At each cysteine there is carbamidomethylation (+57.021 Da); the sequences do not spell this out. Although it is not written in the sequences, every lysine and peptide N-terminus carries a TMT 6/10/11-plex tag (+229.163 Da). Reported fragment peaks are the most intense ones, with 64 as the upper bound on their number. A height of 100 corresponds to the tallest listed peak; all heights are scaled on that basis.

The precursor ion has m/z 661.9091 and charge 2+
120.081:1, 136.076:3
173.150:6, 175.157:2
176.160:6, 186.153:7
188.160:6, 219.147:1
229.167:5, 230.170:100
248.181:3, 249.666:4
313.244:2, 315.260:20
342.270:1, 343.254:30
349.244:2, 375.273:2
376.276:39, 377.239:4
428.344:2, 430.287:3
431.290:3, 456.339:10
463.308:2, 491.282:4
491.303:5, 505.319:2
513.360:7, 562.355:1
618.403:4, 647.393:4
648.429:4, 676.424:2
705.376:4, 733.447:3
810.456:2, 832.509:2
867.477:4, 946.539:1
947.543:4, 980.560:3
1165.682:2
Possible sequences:
1. LLGYGVDK (high)
Modifications: only the fixed ones; Elemental formula: C56[13C]8H105N11[15N]2O16; Calculated monoisotopic mass: 1321.8011 Da; Matched intensity: 76%; Order not shown by the fragments: none
Explained peaks:
120.081:1 = ?, 136.076:3 = immonium Y
173.150:6 = ?, 175.157:2 = ?
176.160:6 = ?, 186.153:7 = ?
188.160:6 = ?, 219.147:1 = ?
229.167:5 = ?, 230.170:100 = intact tag
248.181:3 = ?, 249.666:4 = ?
313.244:2 = ?, 315.260:20 = a1
342.270:1 = ?, 343.254:30 = b1
349.244:2 = ?, 375.273:2 = ?
376.276:39 = y1, 377.239:4 = ?
428.344:2 = a2, 430.287:3 = ?
431.290:3 = ?, 456.339:10 = b2
463.308:2 = ?, 491.282:4 = ?
491.303:5 = y2, 505.319:2 = ?
513.360:7 = b3, 562.355:1 = ?
618.403:4 = ?, 647.393:4 = y4
648.429:4 = a4, 676.424:2 = b4
705.376:4 = ?, 733.447:3 = b5
810.456:2 = y5, 832.509:2 = b6
867.477:4 = y6, 946.539:1 = ?
947.543:4 = b7, 980.560:3 = y7
1165.682:2 = ?

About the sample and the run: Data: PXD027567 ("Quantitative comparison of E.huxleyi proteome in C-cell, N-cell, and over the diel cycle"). Species of origin: Emiliania huxleyi. The protein sample was treated with trypsin for digestion. Precursors were fragmented using HCD; instrument: Q Exactive HF.